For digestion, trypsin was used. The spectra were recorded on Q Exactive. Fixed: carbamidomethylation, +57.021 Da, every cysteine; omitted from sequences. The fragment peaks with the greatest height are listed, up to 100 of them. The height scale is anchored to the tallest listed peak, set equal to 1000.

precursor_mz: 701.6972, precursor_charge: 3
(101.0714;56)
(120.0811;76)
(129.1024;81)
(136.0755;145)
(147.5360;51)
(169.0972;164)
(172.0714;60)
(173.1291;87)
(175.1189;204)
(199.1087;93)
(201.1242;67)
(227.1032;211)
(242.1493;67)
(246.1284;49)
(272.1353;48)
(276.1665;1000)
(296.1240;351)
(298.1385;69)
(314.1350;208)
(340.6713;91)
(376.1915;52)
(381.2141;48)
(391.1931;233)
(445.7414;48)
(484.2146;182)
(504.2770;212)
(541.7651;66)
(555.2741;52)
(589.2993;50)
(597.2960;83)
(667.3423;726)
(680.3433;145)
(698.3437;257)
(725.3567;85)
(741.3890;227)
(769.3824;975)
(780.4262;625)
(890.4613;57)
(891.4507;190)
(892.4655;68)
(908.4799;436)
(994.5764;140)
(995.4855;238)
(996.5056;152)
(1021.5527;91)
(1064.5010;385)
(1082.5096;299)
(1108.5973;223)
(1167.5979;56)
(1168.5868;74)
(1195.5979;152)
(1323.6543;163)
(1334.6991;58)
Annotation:
175.1189: y1
276.1665: y2
391.1931: y3
504.2770: y4
667.3423: y5
780.4262: y6
908.4799: y7
1108.5973: y9
1334.6991: y11
272.1353: b2
484.2146: b4
597.2960: b5
698.3437: b6
769.3824: b7
995.4855: b9
1082.5096: b10
541.7651: b10++
1195.5979: b11
1323.6543: b12
890.4613: y7-H2O
891.4507: y7-NH3
445.7414: y7-H2O++
680.3433: b6-H2O
340.6713: b6-H2O++
376.1915: b7-H2O++
1064.5010: b10-H2O
589.2993: b11-H2O++
741.3890: a7
1167.5979: a11
169.0972: int. AP
173.1291: int. SL-CO
199.1087: int. PE-CO
201.1242: int. SL
227.1032: int. PE
242.1493: int. LQ
296.1240: int. PES-H2O
298.1385: int. APE
314.1350: int. PES
555.2741: int. PESLQ
101.0714: imm(Q)
136.0755: imm(Y)
Candidate peptides:
  DRPDLTAPESLQLYLDTR	99%
Modified residues: none | Elemental formula: C91H147N25O32 | Theoretical neutral mass: 2102.0644 Da | Mass error: +2.6 ppm | Stretches of unproven order: D1-R2, P3-D4, P8-E9